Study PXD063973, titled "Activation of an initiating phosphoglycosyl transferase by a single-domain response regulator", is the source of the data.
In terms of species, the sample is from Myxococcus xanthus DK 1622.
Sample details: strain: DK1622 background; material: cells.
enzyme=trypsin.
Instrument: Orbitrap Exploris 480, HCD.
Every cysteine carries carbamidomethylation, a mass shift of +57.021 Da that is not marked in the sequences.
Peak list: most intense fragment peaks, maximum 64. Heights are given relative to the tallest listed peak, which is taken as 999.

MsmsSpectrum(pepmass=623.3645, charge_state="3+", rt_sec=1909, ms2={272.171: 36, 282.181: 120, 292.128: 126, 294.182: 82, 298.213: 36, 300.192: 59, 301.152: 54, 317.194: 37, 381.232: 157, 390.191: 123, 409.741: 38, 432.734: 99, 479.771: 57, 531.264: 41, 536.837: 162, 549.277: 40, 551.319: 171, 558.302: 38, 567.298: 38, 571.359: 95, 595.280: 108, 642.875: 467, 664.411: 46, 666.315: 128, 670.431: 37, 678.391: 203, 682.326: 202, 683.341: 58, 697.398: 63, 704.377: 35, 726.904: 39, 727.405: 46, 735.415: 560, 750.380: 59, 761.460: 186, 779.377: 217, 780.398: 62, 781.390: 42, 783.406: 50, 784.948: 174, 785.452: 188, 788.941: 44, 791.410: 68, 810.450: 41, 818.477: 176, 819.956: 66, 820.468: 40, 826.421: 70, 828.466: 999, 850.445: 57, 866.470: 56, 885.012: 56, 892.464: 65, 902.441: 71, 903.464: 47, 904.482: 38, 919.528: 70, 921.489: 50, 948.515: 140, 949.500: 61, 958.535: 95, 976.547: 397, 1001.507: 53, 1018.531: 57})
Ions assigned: 272.171 [y2 +PR], 536.837 [y9^2], 642.875 [y11^2 +PD], 678.391 [y12^2 +A], 735.415 [y13^2 +N], 784.948 [y14^2 +V], 828.466 [y15^2 +S], 885.012 [y16^2 +L], 300.192 [b3 +VLS], 726.904 [y13-NH3^2], 819.956 [y15-NH3^2], 282.181 [b3-H2O], 298.213 [VVV internal], 301.152 [SVN internal], 727.405 [y13-NH3^2 M+1], 785.452 [y14^2 M+1]
Suggested sequence: VLSVNAPDFVTVVVRPR 99%
PTMs: none
Monoisotopic mass: 1867.0680 Da
Precursor mass error: +2.0 ppm
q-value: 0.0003
Protein: NAD dependent epimerase/dehydratase family protein (MXAN_5850, Q1D036)
Position in protein: 153-169
Taxon: Myxococcus xanthus
Another precursor seems to contribute: YQKFDPIGTGPLGTVFK, charge 3, m/z 623.34; its peaks: 292.128 [b2], 294.182 [y2], 551.319 [y5], 761.460 [y7], 779.377 [b6], 818.477 [y8], 919.528 [y9], 976.547 [y10]